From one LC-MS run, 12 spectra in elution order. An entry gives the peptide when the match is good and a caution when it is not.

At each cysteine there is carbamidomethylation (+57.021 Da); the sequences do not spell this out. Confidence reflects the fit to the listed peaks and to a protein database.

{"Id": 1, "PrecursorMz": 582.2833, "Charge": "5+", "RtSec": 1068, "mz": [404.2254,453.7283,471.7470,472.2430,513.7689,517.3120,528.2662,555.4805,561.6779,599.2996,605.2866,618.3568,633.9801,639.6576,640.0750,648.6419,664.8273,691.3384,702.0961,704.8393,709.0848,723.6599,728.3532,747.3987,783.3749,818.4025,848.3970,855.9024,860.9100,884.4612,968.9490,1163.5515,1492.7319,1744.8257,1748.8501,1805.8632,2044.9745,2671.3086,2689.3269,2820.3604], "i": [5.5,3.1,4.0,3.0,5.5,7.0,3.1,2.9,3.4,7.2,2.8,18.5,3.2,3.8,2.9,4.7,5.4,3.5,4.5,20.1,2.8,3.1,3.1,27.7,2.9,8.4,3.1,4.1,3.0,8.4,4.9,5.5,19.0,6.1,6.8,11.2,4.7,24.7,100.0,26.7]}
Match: SMNNVGRPTRPEAANDAANGHETLTGAR (0.90)
Calculated monoisotopic mass: 2906.3802 Da; Mass error: -0.0 ppm; Matched intensity: 65%
Annotated peaks: 404.23 [y4+], 517.31 [y5+], 528.27 [y10++], 599.30 [y12++], 618.36 [y6+], 704.84 [y14-H2O++], 747.40 [y7+], 855.90 [b16++], 884.46 [y8+], 2671.31 [y26-H2O+], 2689.33 [y26+], 2820.36 [y27+]

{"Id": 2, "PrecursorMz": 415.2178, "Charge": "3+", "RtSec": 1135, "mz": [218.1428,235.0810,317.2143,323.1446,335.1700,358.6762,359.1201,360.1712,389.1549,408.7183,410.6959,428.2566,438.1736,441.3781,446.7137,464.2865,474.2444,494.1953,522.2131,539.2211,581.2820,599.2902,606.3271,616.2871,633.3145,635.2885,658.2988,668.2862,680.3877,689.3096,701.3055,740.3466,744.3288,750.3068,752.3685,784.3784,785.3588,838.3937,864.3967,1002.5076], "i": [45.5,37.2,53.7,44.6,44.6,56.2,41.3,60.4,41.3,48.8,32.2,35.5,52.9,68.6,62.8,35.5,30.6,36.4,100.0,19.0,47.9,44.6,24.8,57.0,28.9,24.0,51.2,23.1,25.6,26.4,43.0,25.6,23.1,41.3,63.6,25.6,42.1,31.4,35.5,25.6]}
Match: QIDAHNTFVAK (0.90)
Calculated monoisotopic mass: 1242.6357 Da; Mass error: -3.3 ppm; Matched intensity: 10%
Annotated peaks: 317.21 [y3+], 408.72 [y7++], 464.29 [y4+], 1002.51 [y9+]

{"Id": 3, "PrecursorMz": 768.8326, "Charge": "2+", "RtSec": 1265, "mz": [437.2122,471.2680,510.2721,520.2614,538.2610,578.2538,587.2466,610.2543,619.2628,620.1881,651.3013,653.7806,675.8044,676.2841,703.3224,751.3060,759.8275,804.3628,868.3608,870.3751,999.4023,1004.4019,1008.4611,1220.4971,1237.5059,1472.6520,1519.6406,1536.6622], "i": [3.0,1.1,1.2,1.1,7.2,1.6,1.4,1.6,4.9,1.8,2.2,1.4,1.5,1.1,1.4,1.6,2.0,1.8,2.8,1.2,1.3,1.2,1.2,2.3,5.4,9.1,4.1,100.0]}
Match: GEIHTMSM(ox)DGGVMR (0.65); alternatively GEIHTMSMDGGVM(ox)R (0.20)
Annotated peaks for the leading candidate: 437.21 [b4+], 538.26 [b5+], 610.25 [y11-H2O++], 619.26 [y11++], 675.80 [y12++], 759.83 [p-H2O++], 804.36 [y8-CH4SO+], 868.36 [y8+], 999.40 [y9+], 1237.51 [y11+], 1536.66 [p+]

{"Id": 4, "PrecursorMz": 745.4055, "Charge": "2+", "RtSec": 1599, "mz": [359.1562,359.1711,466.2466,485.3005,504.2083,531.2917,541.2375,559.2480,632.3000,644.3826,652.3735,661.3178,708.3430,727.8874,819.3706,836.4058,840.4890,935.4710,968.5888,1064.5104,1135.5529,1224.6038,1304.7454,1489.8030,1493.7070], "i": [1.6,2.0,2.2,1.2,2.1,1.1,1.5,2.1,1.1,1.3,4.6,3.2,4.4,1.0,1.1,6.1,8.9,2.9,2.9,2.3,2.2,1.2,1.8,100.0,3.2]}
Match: GEATYKPVLGEVAR (0.90)
Calculated monoisotopic mass: 1488.7936 Da; Mass error: +1.9 ppm; Matched intensity: 76%
Annotated peaks: 359.16 [b4+], 504.21 [b5-H2O+], 531.29 [y5+], 632.30 [b6-H2O+], 644.38 [y6+], 652.37 [y12++], 840.49 [y8+], 968.59 [y9+], 1489.80 [p+]

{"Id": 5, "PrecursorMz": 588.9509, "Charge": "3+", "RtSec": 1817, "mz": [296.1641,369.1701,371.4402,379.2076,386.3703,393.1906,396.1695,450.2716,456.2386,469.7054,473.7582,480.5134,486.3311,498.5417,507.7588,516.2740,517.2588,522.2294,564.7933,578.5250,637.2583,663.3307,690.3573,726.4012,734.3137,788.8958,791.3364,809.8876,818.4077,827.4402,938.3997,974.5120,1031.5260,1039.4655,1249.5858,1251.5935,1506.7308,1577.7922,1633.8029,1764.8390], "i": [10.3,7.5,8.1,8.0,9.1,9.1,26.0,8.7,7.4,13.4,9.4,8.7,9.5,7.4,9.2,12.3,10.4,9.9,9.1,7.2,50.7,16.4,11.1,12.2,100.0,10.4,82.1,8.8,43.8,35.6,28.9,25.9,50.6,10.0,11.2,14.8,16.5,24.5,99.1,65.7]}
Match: MGAQKPLTFGPDEMSR (0.99)
Calculated monoisotopic mass: 1763.8335 Da; Mass error: -1.5 ppm; Matched intensity: 73%
Annotated peaks: 393.19 [y3+], 396.17 [y7++], 469.71 [y8++], 507.76 [b10-NH3++], 516.27 [b10++], 522.23 [y4+], 564.79 [b11++], 637.26 [y5+], 726.40 [b7+], 734.31 [y6+], 788.90 [y14++], 791.34 [y7+], 827.44 [b8+], 938.40 [y8+], 974.51 [b9+], 1031.53 [b10+], 1039.47 [y9+], 1249.59 [y11+], 1633.80 [y15+], 1764.84 [p+]

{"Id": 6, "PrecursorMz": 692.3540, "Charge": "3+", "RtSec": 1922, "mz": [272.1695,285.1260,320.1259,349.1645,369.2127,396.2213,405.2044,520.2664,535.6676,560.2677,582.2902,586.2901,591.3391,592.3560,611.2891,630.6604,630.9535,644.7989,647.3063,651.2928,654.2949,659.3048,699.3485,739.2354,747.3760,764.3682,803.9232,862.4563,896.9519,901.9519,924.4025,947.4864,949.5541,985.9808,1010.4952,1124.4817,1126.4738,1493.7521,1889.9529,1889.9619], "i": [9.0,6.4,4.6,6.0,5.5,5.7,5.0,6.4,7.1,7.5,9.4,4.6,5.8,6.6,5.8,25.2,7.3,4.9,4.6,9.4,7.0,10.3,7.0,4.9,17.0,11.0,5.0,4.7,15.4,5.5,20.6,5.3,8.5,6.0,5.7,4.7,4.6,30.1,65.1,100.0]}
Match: NAPADIPDAFDPNKTHVPR (0.90)
Calculated monoisotopic mass: 2074.0232 Da; Mass error: +8.2 ppm; Matched intensity: 38%
Annotated peaks: 272.17 [y2+], 582.29 [b6+], 591.34 [y5-H2O+], 630.66 [y17+++], 747.38 [y13++], 803.92 [y14++], 896.95 [y16++], 1493.75 [y13+], 1889.95 [y17+]
Apparently also in the isolation window: IFAECLGGGMSSR [z=2] - 651.29 [y7+], 764.37 [y8+], 924.40 [y9+], 1124.48 [y11+]

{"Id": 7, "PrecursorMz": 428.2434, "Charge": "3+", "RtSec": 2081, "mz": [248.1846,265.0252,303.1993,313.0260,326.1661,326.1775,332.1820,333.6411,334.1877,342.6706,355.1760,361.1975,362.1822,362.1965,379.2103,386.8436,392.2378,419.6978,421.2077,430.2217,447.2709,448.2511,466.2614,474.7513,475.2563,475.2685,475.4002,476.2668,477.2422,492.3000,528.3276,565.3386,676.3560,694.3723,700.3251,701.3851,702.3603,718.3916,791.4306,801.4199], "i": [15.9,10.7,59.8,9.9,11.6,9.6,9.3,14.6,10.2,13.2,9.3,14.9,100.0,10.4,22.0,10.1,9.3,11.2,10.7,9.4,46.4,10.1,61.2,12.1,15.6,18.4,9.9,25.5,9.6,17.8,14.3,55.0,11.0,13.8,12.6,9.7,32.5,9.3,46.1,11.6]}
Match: QLHLPEVYGVK (0.99)
Calculated monoisotopic mass: 1281.7081 Da; Mass error: +0.2 ppm; Matched intensity: 53%
Annotated peaks: 303.20 [y3+], 361.20 [b3-H2O+], 362.18 [b3-NH3+], 379.21 [b3+], 466.26 [y4+], 475.27 [b4-NH3+], 492.30 [b4+], 565.34 [y5+], 676.36 [y6-H2O+], 694.37 [y6+], 718.39 [b6+], 791.43 [y7+]

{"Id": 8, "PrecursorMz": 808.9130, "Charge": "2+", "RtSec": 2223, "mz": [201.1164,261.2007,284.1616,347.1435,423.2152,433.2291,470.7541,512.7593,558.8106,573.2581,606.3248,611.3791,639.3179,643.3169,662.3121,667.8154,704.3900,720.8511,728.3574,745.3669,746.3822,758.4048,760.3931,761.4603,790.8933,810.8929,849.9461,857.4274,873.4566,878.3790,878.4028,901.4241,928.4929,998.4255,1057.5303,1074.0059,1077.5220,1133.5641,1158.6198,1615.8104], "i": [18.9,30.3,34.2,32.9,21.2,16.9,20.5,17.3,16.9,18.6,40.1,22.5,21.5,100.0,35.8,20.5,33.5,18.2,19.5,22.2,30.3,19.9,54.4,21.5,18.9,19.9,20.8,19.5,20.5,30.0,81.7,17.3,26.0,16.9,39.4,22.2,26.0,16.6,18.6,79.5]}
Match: LSM(ox)IVEALTPDGAQR (0.90)
Calculated monoisotopic mass: 1615.8240 Da; Mass error: -7.7 ppm; Matched intensity: 22%
Annotated peaks: 284.16 [b3-CH4SO+], 643.32 [y6+], 760.39 [b7+], 928.49 [y9+], 1057.53 [y10+]

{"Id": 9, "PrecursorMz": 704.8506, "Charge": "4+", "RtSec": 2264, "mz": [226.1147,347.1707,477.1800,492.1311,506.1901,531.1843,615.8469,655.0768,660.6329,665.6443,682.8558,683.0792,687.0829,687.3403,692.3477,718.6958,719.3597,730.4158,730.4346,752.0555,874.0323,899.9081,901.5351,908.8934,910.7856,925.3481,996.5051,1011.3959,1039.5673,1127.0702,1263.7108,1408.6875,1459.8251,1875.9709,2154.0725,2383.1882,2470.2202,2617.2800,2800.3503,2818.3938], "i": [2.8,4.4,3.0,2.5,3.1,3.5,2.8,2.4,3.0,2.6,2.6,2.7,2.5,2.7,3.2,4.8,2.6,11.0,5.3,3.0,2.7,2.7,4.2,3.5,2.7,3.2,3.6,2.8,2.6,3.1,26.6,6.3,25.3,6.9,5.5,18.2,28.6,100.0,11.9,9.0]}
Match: AQFSMVYDHYDPVPQHVADEVIKK (0.90)
Calculated monoisotopic mass: 2815.3640 Da; Mass error: +3.3 ppm; Matched intensity: 68%
Annotated peaks: 347.17 [b3+], 531.18 [int(DHYD)], 655.08 [y22++++], 730.42 [y13++], 901.54 [y8+], 1263.71 [y11+], 1408.69 [p++], 1459.83 [y13+], 2383.19 [y20+], 2470.22 [y21+], 2617.28 [y22+]

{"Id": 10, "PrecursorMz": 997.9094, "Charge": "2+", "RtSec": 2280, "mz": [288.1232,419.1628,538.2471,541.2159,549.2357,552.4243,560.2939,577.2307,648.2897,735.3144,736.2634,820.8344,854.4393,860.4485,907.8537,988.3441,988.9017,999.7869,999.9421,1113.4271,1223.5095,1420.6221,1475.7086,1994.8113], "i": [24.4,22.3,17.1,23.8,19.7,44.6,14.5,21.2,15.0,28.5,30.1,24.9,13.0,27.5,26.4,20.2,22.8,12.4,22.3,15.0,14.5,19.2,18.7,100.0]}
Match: ETGMSAYEM(ox)MLSESQER (0.45); alternatively ETGMSAYEMM(ox)LSESQER (0.45)
Annotated peaks for the leading candidate: 288.12 [b3+], 419.16 [b4+], 549.24 [a6+], 577.23 [b6+], 648.29 [y5+], 735.31 [y6+], 988.90 [p-H2O++], 1994.81 [p+]

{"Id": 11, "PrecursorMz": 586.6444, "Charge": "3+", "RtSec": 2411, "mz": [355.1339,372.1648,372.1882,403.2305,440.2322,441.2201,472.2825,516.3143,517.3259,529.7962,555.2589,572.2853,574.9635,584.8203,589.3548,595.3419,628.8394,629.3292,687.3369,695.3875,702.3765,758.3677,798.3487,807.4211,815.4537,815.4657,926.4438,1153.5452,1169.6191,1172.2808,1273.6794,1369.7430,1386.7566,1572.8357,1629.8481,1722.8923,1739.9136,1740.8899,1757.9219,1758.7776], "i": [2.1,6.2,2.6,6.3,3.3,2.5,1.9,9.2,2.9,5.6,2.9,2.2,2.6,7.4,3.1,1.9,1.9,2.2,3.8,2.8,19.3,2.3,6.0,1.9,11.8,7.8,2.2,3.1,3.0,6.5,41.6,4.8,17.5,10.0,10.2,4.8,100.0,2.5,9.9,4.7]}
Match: QGWLSQDKLDAIVER (0.99)
Calculated monoisotopic mass: 1756.9108 Da; Mass error: +0.3 ppm; Matched intensity: 52%
Annotated peaks: 355.13 [b3-NH3+], 372.16 [b3+], 372.19 [int(QDK)], 403.23 [y3+], 472.28 [y8++], 516.31 [y4+], 529.80 [y9++], 555.26 [b5-NH3+], 572.29 [b5+], 584.82 [y10-H2O++], 702.38 [y6+], 798.35 [b7-NH3+], 815.47 [y7+], 926.44 [b8-NH3+], 1169.62 [y10-NH3+], 1273.68 [y11+], 1369.74 [y12-NH3+], 1386.76 [y12+], 1572.84 [y13+], 1629.85 [y14+], 1757.92 [p+]

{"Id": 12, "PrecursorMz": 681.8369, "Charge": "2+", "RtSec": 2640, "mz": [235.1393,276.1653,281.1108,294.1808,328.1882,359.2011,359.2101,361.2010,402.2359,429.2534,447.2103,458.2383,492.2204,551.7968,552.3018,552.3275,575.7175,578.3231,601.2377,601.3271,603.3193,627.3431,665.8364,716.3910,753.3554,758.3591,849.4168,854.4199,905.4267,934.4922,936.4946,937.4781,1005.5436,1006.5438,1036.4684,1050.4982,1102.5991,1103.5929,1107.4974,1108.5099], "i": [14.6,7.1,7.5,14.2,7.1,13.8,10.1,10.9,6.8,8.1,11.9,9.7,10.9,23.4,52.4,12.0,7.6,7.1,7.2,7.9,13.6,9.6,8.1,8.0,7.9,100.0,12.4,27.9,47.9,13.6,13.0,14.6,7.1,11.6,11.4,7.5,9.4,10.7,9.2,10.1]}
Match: AALAMFPANDWR (0.90)
Calculated monoisotopic mass: 1361.6550 Da; Mass error: +3.1 ppm; Matched intensity: 33%
Annotated peaks: 361.20 [y2+], 458.24 [b5+], 758.36 [y6+], 905.43 [y7+], 1036.47 [y8+], 1107.50 [y9+], 1108.51 [y9+ isotope]

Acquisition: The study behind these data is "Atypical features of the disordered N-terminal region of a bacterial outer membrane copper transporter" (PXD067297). Sample origin: Caulobacter vibrioides NA1000. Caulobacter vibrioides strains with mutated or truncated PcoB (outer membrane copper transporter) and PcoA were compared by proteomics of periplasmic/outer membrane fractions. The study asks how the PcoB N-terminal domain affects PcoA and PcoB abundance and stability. Sample details: strain: NA1000; medium: PYE. Proteins were proteolysed with trypsin. The mass spectrometer was timsTOF Pro.